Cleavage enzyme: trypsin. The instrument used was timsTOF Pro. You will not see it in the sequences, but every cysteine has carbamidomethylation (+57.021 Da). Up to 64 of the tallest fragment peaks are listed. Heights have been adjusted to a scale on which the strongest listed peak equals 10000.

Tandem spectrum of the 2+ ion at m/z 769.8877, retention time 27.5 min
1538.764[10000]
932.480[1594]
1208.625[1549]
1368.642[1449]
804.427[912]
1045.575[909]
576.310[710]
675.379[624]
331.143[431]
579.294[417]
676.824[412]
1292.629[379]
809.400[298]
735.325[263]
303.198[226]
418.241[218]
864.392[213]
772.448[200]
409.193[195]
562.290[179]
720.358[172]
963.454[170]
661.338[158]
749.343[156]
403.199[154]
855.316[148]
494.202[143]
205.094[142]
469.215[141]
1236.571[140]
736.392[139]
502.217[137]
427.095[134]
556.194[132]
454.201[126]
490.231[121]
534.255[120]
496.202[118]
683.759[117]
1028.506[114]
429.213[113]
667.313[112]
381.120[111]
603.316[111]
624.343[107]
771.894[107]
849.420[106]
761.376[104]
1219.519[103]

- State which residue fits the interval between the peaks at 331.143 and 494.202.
  The distance between the peaks is 163.059, which fits the residue mass of tyrosine (Y), 163.063.

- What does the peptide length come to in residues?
  Peptide length = 13 residues.

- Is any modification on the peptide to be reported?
  Negative.

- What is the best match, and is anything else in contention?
  GICYLQEVGTDKR (confident, 99%)

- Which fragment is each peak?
  * 418.24 = y3+ +DKR
* 576.31 = y5+ +GT
* 675.38 = y6+ +V
* 804.43 = y7+ +E
* 932.48 = y8+ +Q
* 1045.58 = y9+ +L
* 1208.63 = y10+ +Y
* 331.14 = b3+ +GIC
* 494.20 = b4+ +Y
* 864.39 = b7+ +LQE
* 963.45 = b8+ +V
* 1219.52 = b11-NH3+
* 761.38 = precursor-NH3++
* 1538.76 = precursor+
* 534.26 = internal YLQE

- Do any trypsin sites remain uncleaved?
  Cleavage was missed after K12, for a total of 1.

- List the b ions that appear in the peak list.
  b3, b4, b7 and b8.